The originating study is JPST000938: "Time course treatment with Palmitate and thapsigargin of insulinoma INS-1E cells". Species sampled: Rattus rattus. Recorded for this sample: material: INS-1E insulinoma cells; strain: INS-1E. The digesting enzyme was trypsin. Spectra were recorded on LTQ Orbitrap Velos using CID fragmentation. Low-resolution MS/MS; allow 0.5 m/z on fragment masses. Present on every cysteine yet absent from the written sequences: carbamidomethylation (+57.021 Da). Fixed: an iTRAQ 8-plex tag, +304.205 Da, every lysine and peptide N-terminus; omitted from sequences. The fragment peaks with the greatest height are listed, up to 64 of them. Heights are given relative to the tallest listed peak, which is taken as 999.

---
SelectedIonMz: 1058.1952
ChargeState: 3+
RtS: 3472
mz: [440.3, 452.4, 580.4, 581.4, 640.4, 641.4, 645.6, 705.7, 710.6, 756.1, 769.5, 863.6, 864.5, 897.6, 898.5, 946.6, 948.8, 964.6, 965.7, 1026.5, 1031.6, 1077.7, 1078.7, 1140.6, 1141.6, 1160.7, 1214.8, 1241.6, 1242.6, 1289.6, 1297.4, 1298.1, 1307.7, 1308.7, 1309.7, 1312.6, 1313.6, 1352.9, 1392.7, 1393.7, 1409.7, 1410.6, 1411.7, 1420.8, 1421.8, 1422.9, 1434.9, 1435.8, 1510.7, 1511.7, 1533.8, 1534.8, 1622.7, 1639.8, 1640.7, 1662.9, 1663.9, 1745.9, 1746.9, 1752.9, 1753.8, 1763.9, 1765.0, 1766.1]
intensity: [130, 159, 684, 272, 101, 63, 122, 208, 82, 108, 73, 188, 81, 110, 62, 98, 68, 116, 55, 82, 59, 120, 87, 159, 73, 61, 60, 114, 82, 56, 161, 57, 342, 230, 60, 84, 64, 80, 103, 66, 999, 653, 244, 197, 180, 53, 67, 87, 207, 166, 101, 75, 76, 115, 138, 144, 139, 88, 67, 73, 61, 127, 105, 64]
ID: FQPGETLTEILETPATNEQEAEHQR 99%
Error: +0.3 ppm; Matched intensity: 84%; Backbone bonds with an ion: 18 of 24; Protein match: IQ motif containing GTPase activating protein 1 (Iqgap1, A0A8I6AJK7); Neutral mass: 3171.564 Da
Explained peaks: 1409.7 -> y(12), 580.4 -> b(2), 1410.6 -> y(12) 13C, 1307.7 -> b(9), 581.4 -> b(2) 13C, 1308.7 -> b(9) 13C, 705.7 -> y(12)^2+, 1510.7 -> y(13), 1420.8 -> b(10), 863.6 -> b(5), 1421.8 -> b(10) 13C, 1511.7 -> y(13) 13C, 1297.4 -> y(23)^2+, 1140.6 -> y(9), 452.4 -> b(1), 1662.9 -> b(12), 1663.9 -> b(12) 13C, 1640.7 -> y(14) 13C, 440.3 -> y(3), 1763.9 -> b(13), 1077.7 -> b(7), 964.6 -> b(6), 1639.8 -> y(14), 1241.6 -> y(10), 756.1 -> y(13)^2+, 1765.0 -> b(13) 13C, 1392.7 -> y(12)-NH3, 1533.8 -> b(11), 640.4 -> y(5), 946.6 -> b(6)-H2O, 1078.7 -> b(7) 13C, 1435.8 -> b(23)^2+, 1312.6 -> y(11), 1026.5 -> y(8), 1242.6 -> y(10) 13C, 864.5 -> b(5) 13C, 1622.7 -> y(14)-NH3, 1534.8 -> b(11) 13C, 769.5 -> y(6), 1141.6 -> y(9) 13C, 1752.9 -> y(15), 1393.7 -> y(12)-NH3 13C, 1313.6 -> y(11) 13C, 1753.8 -> y(15) 13C, 1160.7 -> b(8)-H2O, 965.7 -> b(6) 13C